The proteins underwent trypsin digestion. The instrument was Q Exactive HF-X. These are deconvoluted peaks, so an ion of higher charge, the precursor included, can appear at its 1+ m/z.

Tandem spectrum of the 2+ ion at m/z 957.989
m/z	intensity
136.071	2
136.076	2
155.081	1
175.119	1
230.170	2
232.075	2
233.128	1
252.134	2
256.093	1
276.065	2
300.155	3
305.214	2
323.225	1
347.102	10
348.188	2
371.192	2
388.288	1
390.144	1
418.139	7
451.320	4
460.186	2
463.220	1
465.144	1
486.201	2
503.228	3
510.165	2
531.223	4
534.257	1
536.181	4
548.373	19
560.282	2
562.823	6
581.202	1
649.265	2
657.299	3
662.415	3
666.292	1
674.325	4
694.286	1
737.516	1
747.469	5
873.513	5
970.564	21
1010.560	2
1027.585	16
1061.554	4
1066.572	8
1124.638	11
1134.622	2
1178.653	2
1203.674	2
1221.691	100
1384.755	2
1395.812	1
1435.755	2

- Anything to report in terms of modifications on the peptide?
  Yes, the peptide carries carbamidomethylation on C2 and a TMTpro tag on K15.

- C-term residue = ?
  Lysine (K).

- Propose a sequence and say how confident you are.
  AC[Carbamidomethyl]DALYPPGPPNNPK[TMTpro]
How sure: 0.99

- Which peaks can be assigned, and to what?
  immonium Y at 136.076, internal-PG at 155.081, b2 at 232.075, internal-PPG at 252.134, internal-C[Carbamidomethyl]D at 276.065, internal-DAL at 300.155, whole tag at 305.214, b3 at 347.102, a4 at 390.144, b4 at 418.139, y1 at 451.320, internal-C[Carbamidomethyl]DAL at 460.186, internal-DALY at 463.220, a5 at 503.228, b5 at 531.223, y2 at 548.373, internal-PPGPPN at 560.282, y8++ at 562.823, y3 at 662.415, a6 at 666.292, b6 at 694.286, y5 at 873.513, y6 at 970.564, y7-NH3 at 1010.560, y7 at 1027.585, y8 at 1124.638, y9 at 1221.691, y10 at 1384.755